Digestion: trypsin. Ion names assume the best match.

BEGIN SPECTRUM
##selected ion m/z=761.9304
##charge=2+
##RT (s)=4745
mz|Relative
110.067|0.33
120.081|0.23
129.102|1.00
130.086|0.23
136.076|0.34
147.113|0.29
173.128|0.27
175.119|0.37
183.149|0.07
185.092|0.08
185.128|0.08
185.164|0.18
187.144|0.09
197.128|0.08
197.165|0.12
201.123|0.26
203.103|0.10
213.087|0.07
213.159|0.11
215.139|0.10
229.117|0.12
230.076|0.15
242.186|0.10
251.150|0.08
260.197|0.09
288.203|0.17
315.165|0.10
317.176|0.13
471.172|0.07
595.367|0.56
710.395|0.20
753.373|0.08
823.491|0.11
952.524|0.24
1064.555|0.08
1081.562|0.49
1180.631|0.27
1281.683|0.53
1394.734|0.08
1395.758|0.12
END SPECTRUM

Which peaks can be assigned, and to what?
175.119: y1 +R
595.367: y5
710.395: y6 +D
952.524: y8 +EI
1081.562: y9 +E
1180.631: y10 +V
1281.683: y11 +T
242.186: b2 +KL

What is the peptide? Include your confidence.
KLTVEEIDAHLVR
Certainty: very strong
Also possible: none in contention

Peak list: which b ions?
b2.

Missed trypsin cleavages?
No cut occurred after K1, so the count is 1.

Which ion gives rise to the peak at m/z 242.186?
The m/z 242.186 peak is b2, meaning the first 2 residues (KL), charge 1+.

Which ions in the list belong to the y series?
y1, y5, y6, y8, y9, y10 and y11.